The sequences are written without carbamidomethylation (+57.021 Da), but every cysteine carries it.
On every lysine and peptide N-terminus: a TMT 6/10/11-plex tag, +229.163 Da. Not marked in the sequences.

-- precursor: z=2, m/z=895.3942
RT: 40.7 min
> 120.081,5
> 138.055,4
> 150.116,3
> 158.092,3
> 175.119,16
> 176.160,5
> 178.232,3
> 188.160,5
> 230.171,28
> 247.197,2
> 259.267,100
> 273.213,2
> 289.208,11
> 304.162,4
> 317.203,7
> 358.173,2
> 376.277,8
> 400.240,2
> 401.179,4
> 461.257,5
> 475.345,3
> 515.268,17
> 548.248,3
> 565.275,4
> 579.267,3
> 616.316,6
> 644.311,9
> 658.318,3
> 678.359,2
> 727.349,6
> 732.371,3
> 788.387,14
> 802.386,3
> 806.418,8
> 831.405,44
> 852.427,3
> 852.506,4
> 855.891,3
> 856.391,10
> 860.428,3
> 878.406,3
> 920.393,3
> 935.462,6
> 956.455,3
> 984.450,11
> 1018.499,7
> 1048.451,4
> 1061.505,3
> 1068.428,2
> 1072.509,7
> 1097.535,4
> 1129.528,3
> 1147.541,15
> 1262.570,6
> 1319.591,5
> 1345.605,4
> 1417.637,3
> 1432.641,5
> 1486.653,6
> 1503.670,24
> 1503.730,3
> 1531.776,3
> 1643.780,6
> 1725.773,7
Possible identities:
1. SM[+15.9949]DEM[+15.9949]EQLFNER (high)
Formula: C70[13C]4H117N18[15N]O28S2
Error: -6.9 ppm
Bond coverage: 8 of 11
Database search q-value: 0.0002
From protein: Shikimate kinase (aroK, P37944)
Residues: 136-147
Precursor neutral mass: 1788.774 Da
Stretches of unproven order: M2-D3, E4-M5, F9-N10
Annotation: {"imm(F)": 120.081, "y1-NH3": 158.092, "y1": 175.119, "whole tag": 230.171, "a1": 289.208, "y2": 304.162, "b1": 317.203, "b2-CH4SO": 400.240, "y3-NH3": 401.179, "b3-CH4SO": 515.268, "y4-NH3": 548.248, "y4": 565.275, "b3": 579.267, "b4-CH4SO": 644.311, "y5": 678.359, "y6": 806.418, "b6-CH4SO": 920.393, "y7": 935.462, "y8-CH4SO": 1018.499, "b7-CH4SO": 1048.451, "y9-CH4SO": 1147.541, "y10-CH4SO": 1262.570, "b10": 1486.653}

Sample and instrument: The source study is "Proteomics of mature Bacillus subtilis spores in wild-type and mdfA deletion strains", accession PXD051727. In terms of species, the sample is from Bacillus subtilis PY79. Spores lysed in 8 M urea, reduced with TCEP, alkylated with chloroacetamide, digested with LysC and trypsin, C18 desalted, TMT10plex labelled, high-pH reversed-phase fractionated into 8 fractions; nano-UPLC C18 with Orbitrap Fusion Lumos HCD data-dependent acquisition. Protein cleavage by trypsin.